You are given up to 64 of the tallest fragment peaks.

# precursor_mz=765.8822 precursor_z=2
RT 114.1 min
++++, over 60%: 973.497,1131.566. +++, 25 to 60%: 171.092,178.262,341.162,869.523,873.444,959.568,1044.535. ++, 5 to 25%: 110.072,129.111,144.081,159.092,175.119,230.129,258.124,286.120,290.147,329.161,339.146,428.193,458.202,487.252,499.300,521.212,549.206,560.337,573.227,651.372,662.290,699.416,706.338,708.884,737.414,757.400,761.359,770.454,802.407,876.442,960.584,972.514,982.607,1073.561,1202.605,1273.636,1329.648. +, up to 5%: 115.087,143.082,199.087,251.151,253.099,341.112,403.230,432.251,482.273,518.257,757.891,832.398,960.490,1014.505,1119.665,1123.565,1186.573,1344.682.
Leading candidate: WAAETVAGNIDVER (almost certain, 99%)
Mods: none; Molecular formula: C66H103N19O23; Calculated mass: 1529.7474 Da; Error: +1.6 ppm; Bond coverage: 10 of 13; Protein: non-specific protein-tyrosine kinase (pssP, Q2K589); Location: 161-174; Organism: Rhizobium etli; Precursor neutral mass: 1529.750 Da
Fragment ions:
y8 873.444
y1 175.119
y10 1073.561
y7 802.407
y9 972.514
y12 1273.636
b2 258.124
immonium W 159.092
y11 1202.605
b3 329.161
a2 230.129
b4 458.202
y3 403.230
y4 518.257
y13 1344.682

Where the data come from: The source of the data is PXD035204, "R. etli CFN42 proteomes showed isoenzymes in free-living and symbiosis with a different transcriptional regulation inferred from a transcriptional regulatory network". Sampled organism(s): Rhizobium etli CFN 42. The digesting enzyme was trypsin. Measured on LTQ (HCD).